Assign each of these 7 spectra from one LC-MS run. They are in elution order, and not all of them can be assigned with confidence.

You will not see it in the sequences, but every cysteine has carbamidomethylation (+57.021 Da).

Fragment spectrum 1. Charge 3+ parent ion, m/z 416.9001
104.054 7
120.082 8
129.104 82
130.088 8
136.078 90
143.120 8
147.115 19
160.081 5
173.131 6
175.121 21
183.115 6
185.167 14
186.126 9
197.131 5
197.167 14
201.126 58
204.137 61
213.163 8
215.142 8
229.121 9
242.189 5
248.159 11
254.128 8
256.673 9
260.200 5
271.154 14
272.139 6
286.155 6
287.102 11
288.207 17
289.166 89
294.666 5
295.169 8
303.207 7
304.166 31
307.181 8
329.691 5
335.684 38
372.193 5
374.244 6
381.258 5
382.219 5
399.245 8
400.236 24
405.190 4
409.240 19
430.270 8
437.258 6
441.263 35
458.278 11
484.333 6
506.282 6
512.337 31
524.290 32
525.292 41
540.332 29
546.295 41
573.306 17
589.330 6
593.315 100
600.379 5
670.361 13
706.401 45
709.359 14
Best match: GRINVYGDNLK (prob. 99%)
Modifications: none
Chemical formula: C54H89N17O17
Calculated monoisotopic mass: 1247.6622 Da
Explained intensity: 30%
Bond coverage: 6 of 10
Measured neutral mass: 1247.678 Da
Order not fixed by the main ion series: G1-N4, G7-D8
Peak assignments:
m/z 147.115: y1+
m/z 260.200: y2+
m/z 374.244: y3+
m/z 546.295: y5+
m/z 709.359: y6+
m/z 441.263: b4+
m/z 540.332: b5+
m/z 129.104: y1-H2O+
m/z 130.088: y1-NH3+
m/z 242.189: y2-H2O+
m/z 512.337: a5+
m/z 287.102: int(GDN)
m/z 136.078: Imm-Y

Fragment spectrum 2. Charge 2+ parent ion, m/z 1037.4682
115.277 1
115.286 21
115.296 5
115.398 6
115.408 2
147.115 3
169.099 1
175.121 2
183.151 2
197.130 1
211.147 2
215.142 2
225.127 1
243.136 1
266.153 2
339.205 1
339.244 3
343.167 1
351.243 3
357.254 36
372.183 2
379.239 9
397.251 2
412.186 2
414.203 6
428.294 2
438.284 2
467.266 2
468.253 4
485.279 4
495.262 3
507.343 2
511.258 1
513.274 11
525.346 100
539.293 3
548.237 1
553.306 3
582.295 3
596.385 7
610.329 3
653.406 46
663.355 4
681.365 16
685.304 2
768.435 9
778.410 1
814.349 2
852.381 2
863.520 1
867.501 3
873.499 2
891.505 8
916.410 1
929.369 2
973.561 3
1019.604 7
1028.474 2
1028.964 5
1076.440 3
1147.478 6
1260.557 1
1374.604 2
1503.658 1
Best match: EIEAGAENIAFDEHEEDR (prob. 90%)
Modifications: none
Chemical formula: C86H128N24O36
Calculated monoisotopic mass: 2072.8923 Da
Explained intensity: 9%
Bond coverage: 12 of 17
Measured neutral mass: 2072.922 Da
Order not fixed by the main ion series: E1-I2, A4-A6, E15-D17
Peak assignments:
m/z 175.121: y1+
m/z 548.237: y4+
m/z 685.304: y5+
m/z 814.349: y6+
m/z 929.369: y7+
m/z 1076.440: y8+
m/z 1147.478: y9+
m/z 1260.557: y10+
m/z 1374.604: y11+
m/z 1503.658: y12+
m/z 916.410: y16++
m/z 243.136: b2+
m/z 372.183: b3+
m/z 225.127: b2-H2O+
m/z 215.142: a2+
m/z 1028.474: parent-H2O++
m/z 1028.964: parent-NH3++

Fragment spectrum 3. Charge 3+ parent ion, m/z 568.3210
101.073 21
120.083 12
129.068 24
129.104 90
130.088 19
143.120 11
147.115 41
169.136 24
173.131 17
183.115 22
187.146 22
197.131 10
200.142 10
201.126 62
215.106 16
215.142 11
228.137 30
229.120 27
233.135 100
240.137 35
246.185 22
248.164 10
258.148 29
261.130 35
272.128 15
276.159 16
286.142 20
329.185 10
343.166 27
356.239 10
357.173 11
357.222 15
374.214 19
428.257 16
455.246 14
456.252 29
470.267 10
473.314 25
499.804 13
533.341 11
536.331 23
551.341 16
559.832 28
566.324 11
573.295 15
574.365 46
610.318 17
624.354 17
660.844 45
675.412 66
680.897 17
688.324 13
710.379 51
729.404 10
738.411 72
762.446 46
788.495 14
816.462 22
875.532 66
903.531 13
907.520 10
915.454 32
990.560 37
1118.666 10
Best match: AGVDIEKSDITTVQVK (prob. 99%)
Modifications: none
Chemical formula: C73H127N19O27
Calculated monoisotopic mass: 1701.9149 Da
Explained intensity: 47%
Bond coverage: 14 of 15
Measured neutral mass: 1701.941 Da
Order not fixed by the main ion series: V13-Q14
Peak assignments:
m/z 147.115: y1+
m/z 246.185: y2+
m/z 473.314: y4+
m/z 574.365: y5+
m/z 675.412: y6+
m/z 788.495: y7+
m/z 903.531: y8+
m/z 990.560: y9+
m/z 1118.666: y10+
m/z 559.832: y10++
m/z 624.354: y11++
m/z 680.897: y12++
m/z 738.411: y13++
m/z 816.462: y15++
m/z 129.068: b2+
m/z 228.137: b3+
m/z 343.166: b4+
m/z 456.252: b5+
m/z 915.454: b9+
m/z 129.104: y1-H2O+
m/z 130.088: y1-NH3+
m/z 357.222: y3-NH3+
m/z 729.404: y13-H2O++
m/z 101.073: a2+
m/z 200.142: a3+
m/z 428.257: a5+
m/z 272.128: int(GVD)
m/z 329.185: int(TVQ)

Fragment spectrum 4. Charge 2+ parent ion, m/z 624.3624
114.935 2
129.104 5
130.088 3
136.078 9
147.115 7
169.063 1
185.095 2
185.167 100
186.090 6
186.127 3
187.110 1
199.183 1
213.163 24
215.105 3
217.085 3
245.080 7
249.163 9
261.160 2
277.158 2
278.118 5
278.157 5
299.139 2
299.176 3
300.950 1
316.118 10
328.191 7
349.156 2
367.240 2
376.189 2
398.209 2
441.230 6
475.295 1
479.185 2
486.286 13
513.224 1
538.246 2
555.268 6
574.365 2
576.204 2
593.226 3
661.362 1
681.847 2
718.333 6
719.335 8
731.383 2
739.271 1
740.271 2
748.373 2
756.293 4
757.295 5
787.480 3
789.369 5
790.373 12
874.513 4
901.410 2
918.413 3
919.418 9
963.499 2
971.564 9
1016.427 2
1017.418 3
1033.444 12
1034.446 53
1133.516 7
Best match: YLPSNVVQTVK (prob. 90%)
Modifications: none
Chemical formula: C57H94N14O17
Calculated monoisotopic mass: 1246.6921 Da
Explained intensity: 16%
Bond coverage: 6 of 10
Measured neutral mass: 1246.710 Da
Order not fixed by the main ion series: Y1-L2, N5-V6, Q8-V10
Peak assignments:
m/z 147.115: y1+
m/z 475.295: y4+
m/z 574.365: y5+
m/z 787.480: y7+
m/z 874.513: y8+
m/z 971.564: y9+
m/z 486.286: y9++
m/z 277.158: b2+
m/z 129.104: y1-H2O+
m/z 130.088: y1-NH3+
m/z 249.163: a2+
m/z 136.078: Imm-Y
Probably mixed in: LVDEAYNYMK, charge 2, m/z 623.30; its peaks: b2+ 213.163, y2+ 278.157, b3+ 328.191, y4+ 555.268, y5+ 718.333, y6+ 789.369, y7+ 918.413, y8+ 1033.444

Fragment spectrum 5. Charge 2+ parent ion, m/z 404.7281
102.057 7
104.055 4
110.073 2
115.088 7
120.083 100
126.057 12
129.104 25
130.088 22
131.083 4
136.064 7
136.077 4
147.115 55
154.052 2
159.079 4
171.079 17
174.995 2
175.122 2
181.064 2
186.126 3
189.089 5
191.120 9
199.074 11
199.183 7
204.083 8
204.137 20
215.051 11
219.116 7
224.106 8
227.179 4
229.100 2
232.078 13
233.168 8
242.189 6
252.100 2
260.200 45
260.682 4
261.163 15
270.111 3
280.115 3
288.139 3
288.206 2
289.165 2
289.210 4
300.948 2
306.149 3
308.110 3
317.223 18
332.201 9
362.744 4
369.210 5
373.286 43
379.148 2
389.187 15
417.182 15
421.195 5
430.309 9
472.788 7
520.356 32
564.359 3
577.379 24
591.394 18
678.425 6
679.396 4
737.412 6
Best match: ACFLLGK (prob. 99%)
Modifications: only the fixed ones
Chemical formula: C37H61N9O9S
Calculated monoisotopic mass: 807.4313 Da
Explained intensity: 44%
Bond coverage: 6 of 6
Measured neutral mass: 807.442 Da
Order not fixed by the main ion series: none
Peak assignments:
m/z 147.115: y1+
m/z 204.137: y2+
m/z 317.223: y3+
m/z 430.309: y4+
m/z 577.379: y5+
m/z 737.412: y6+
m/z 369.210: y6++
m/z 232.078: b2+
m/z 379.148: b3+
m/z 129.104: y1-H2O+
m/z 130.088: y1-NH3+
m/z 186.126: y2-H2O+
m/z 204.083: a2+
m/z 421.195: int(CFL)
m/z 120.083: Imm-F

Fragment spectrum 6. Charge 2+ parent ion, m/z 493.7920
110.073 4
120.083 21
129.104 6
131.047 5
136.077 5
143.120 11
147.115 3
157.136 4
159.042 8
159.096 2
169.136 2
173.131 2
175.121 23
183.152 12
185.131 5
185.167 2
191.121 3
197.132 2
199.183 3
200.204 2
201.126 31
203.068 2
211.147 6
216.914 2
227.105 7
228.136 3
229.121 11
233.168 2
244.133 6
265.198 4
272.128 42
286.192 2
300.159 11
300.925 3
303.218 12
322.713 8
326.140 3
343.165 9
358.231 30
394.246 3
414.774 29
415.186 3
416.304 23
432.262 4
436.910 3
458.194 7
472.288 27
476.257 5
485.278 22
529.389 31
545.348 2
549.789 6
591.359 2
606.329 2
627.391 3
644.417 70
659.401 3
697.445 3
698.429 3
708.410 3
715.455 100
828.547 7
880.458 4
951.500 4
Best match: VDQDIKIR (prob. 80%); or VDQDIIKR (prob. 5%)
Measured neutral mass: 985.569 Da
Peak assignments under the best match:
m/z 175.121: y1+
m/z 416.304: y3+
m/z 529.389: y4+
m/z 265.198: y4++
m/z 644.417: y5+
m/z 322.713: y5++
m/z 343.165: b3+
m/z 458.194: b4+
m/z 627.391: y5-NH3+
m/z 326.140: b3-NH3+
m/z 485.278: parent-NH3++

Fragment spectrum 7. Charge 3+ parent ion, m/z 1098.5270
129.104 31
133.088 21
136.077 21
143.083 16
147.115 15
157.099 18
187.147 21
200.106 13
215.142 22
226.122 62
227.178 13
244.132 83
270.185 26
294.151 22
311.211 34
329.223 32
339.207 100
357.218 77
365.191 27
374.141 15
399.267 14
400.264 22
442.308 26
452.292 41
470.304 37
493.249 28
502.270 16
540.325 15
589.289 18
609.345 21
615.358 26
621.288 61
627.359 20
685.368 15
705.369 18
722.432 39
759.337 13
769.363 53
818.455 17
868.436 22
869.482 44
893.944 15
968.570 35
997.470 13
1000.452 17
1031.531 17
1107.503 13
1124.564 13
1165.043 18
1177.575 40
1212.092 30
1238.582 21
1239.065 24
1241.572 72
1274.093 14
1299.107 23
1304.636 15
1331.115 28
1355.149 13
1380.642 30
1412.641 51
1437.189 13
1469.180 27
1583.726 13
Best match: AATILYNAFDTIKEQSGNDPM(+15.99)EVFEQAM(+15.99)K (prob. 99%)
Modifications: oxidation on M21 and oxidation on M28
Chemical formula: C143H221N35O50S2
Calculated monoisotopic mass: 3292.5268 Da
Explained intensity: 72%
Bond coverage: 17 of 28
Measured neutral mass: 3292.559 Da
Order not fixed by the main ion series: D10-I12, K13-D19, P20-M21, F24-E25
Peak assignments:
m/z 147.115: y1+
m/z 294.151: y2+
m/z 365.191: y3+
m/z 493.249: y4+
m/z 769.363: y6+
m/z 868.436: y7+
m/z 997.470: y8+
m/z 1241.572: y10+
m/z 621.288: y10++
m/z 1000.452: y17++
m/z 1165.043: y20++
m/z 1238.582: y21++
m/z 1274.093: y22++
m/z 1331.115: y23++
m/z 1412.641: y24++
m/z 1469.180: y25++
m/z 143.083: b2+
m/z 244.132: b3+
m/z 357.218: b4+
m/z 470.304: b5+
m/z 818.455: b8+
m/z 129.104: y1-H2O+
m/z 705.369: y6-CH4SO+
m/z 1177.575: y10-CH4SO+
m/z 589.289: y10-CH4SO++
m/z 1299.107: y23-CH4SO++
m/z 1380.642: y24-CH4SO++
m/z 1437.189: y25-CH4SO++
m/z 226.122: b3-H2O+
m/z 339.207: b4-H2O+
m/z 452.292: b5-H2O+
m/z 615.358: b6-H2O+
m/z 329.223: a4+
m/z 442.308: a5+
m/z 187.147: int(TI-CO)
m/z 200.106: int(QA)
m/z 215.142: int(TI)
m/z 227.178: int(IL)
m/z 374.141: int(PM(+15.99)E)
m/z 399.267: int(ATIL)
m/z 136.077: Imm-Y

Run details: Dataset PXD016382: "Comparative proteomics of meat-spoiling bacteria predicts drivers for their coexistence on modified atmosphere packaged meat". The sample: material: bacterial cells; medium: meat simulation medium; time: exponential growth phase. The protease here was trypsin. For these measurements the instrument was Q Exactive HF-X and fragmentation was done by HCD.